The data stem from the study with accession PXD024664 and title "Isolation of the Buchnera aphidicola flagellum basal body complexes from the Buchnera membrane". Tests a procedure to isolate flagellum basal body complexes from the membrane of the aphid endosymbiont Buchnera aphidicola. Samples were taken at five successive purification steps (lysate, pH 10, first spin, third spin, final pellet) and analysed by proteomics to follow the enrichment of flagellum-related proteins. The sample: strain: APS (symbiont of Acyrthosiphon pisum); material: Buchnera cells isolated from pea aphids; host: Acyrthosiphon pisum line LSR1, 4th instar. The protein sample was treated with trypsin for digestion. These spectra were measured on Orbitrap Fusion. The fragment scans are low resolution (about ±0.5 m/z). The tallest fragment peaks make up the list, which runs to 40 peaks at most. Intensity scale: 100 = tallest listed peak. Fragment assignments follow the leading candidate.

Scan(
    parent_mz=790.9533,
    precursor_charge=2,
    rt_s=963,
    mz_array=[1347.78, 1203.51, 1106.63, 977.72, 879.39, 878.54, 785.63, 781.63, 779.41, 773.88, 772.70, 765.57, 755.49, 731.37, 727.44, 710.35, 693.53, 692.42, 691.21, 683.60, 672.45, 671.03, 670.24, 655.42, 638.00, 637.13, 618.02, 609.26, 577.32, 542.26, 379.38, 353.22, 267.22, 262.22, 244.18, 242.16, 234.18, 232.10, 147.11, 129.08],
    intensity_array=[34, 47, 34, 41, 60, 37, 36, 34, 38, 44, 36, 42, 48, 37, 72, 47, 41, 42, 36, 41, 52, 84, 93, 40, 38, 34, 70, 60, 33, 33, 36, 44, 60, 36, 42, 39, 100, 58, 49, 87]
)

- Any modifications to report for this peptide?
  No, there is none to report.

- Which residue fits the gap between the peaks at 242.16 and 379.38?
  Here the gap is 137.22, a match for histidine (H) with its residue mass of 137.06.

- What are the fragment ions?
  * 147.11 = y1 +K
* 234.18 = y2 +S
* 242.16 = b2 +IK
* 379.38 = b3 +H
* 765.57 = b6 +EKE
* 878.54 = b7 +I
* 618.02 = b10++ +IEN
* 1347.78 = b11 +I
* 129.08 = y1-H2O
* 781.63 = precursor-H2O++

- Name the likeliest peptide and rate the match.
  1) IKHEKEIIENISK (0.99)

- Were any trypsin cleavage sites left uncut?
  It contains 2, located after K2 and K5.

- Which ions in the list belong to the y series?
  y1 and y2.

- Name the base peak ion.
  m/z 234.18 = y2; the last 2 residues (SK), charge 1+.

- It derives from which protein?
  Flagellar motor switch protein FliG (fliG, P57176), residues 208 to 220.